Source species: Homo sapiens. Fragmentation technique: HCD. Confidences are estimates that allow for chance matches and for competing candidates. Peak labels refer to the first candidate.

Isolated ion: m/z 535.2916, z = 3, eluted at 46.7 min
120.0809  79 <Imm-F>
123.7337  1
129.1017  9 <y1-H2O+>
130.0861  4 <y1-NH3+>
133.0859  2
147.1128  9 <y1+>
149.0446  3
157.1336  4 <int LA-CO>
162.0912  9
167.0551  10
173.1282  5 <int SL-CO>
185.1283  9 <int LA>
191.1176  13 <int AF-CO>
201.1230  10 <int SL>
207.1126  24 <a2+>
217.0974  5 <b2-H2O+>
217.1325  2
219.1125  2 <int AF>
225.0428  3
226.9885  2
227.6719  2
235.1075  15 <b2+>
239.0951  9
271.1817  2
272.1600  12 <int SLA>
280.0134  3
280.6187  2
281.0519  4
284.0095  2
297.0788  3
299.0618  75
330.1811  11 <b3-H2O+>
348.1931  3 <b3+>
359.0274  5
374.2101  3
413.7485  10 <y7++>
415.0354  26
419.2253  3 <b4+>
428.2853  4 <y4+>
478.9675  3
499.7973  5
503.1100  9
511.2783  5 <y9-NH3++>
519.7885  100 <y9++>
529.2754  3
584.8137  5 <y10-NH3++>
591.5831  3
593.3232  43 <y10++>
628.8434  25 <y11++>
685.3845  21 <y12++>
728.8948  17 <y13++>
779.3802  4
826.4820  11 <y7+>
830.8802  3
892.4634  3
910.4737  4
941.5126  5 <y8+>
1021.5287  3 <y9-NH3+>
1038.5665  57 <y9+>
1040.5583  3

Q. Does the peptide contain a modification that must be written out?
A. None to report.

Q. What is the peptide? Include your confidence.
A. FSLAFPDNQRPALK
Estimated probability: 99%

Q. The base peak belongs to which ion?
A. At m/z 519.7885: y9++, corresponding to the last 9 residues (PDNQRPALK), charge 2+.

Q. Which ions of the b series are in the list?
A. b2, b3 and b4.

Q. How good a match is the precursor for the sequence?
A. Using the theoretical m/z of 535.2912, one obtains an error of +0.7 ppm.